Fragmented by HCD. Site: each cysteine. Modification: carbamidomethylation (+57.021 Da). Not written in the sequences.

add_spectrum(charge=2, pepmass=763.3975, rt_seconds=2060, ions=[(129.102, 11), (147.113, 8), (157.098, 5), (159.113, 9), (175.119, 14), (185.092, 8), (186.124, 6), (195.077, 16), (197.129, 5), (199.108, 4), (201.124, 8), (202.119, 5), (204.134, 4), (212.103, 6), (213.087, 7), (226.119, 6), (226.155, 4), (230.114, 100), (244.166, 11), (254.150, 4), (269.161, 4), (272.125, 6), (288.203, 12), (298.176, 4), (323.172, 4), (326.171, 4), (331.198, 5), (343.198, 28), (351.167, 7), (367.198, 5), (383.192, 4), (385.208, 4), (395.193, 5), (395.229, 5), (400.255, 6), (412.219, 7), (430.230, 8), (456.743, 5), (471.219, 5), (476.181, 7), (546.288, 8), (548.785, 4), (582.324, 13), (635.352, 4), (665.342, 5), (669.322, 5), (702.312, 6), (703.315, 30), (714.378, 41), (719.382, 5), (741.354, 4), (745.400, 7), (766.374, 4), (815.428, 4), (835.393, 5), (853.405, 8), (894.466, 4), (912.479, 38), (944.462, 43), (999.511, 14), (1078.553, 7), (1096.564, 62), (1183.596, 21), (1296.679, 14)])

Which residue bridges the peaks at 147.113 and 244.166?
Delta = 97.053; match: proline (P) (residue mass 97.053).

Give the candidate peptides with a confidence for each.
#1 TQLSPSPTPASQSPK (confident)

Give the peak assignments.
mz,ion
129.102,y1-H2O
147.113,y1
157.098,internal-SP-CO
185.092,internal-SP
199.108,internal-PT
201.124,internal-LS
202.119,a2
212.103,b2-H2O
213.087,b2-NH3
226.155,y2-H2O
230.114,b2
244.166,y2
272.125,internal-SPS
298.176,internal-LSP
326.171,b3-NH3
331.198,y3
343.198,b3
367.198,internal-PTPA
383.192,internal-PSPT
385.208,internal-LSPS
412.219,b4-H2O
430.230,b4
456.743,y9++
471.219,internal-PASQS
546.288,y5
548.785,y11++
714.378,y7
815.428,y8
894.466,y9-H2O
912.479,y9
999.511,y10
1078.553,y11-H2O
1096.564,y11
1183.596,y12
1296.679,y13